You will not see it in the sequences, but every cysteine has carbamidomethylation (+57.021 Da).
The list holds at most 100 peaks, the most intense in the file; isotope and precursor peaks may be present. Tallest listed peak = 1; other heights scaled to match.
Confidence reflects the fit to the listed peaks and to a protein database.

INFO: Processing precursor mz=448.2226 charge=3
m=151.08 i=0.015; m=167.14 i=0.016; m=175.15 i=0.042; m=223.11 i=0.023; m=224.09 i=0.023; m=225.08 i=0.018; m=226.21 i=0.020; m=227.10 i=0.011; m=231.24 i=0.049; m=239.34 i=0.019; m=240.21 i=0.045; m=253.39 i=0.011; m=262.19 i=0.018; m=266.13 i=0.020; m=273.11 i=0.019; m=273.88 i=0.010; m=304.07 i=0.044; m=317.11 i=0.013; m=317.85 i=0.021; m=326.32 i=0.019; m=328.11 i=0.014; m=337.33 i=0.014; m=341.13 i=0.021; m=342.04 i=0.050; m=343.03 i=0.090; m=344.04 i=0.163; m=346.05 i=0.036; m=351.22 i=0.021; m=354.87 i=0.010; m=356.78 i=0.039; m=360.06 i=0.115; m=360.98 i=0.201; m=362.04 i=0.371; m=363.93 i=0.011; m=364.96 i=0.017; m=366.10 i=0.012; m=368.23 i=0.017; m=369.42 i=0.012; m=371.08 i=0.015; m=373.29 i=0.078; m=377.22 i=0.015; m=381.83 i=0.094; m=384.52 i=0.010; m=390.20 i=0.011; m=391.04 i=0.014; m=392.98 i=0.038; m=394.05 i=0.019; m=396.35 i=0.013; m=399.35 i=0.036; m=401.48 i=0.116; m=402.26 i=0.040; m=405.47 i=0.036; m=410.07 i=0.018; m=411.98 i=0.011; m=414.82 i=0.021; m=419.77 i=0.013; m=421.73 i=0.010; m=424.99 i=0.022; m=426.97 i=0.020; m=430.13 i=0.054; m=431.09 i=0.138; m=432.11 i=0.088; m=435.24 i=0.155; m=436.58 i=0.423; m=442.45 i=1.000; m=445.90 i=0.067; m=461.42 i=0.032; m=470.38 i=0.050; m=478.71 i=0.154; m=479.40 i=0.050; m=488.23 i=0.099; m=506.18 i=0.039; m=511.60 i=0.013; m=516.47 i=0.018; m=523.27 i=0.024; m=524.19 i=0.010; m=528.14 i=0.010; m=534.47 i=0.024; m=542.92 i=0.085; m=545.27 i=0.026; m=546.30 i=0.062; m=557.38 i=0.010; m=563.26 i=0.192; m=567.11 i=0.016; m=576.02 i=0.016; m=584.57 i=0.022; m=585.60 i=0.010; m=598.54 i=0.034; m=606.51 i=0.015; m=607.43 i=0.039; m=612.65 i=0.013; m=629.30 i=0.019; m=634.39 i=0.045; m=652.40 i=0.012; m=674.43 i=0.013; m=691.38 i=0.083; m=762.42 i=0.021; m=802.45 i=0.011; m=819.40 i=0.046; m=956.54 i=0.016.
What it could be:
  EEKHQKQMER - firm, 99%
Molecular formula: C54H91N19O19S; Error: +0.0 ppm; Protein: Moesin (MSN, A0ABM5EVX4); Protein's organism: Pogona vitticeps; Measured neutral mass: 1341.646 Da
Ions assigned:
y1: 175.15
y2: 304.07
b6-H2O²⁺: 381.83
y6-H2O²⁺: 401.48
y3: 435.24
p-H2O³⁺: 442.45
y7²⁺: 478.71
b4-H2O: 506.18
y8²⁺: 542.92
y4-H2O: 545.27
y4-NH3: 546.30
y4: 563.26
y9²⁺: 607.43
y5: 691.38
b6-H2O: 762.42
y6: 819.40

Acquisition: This sample is of Pogona vitticeps origin. Digest: trypsin. The peptides were measured on Orbitrap Fusion Lumos. MS2 resolution: low (0.5 m/z tolerance).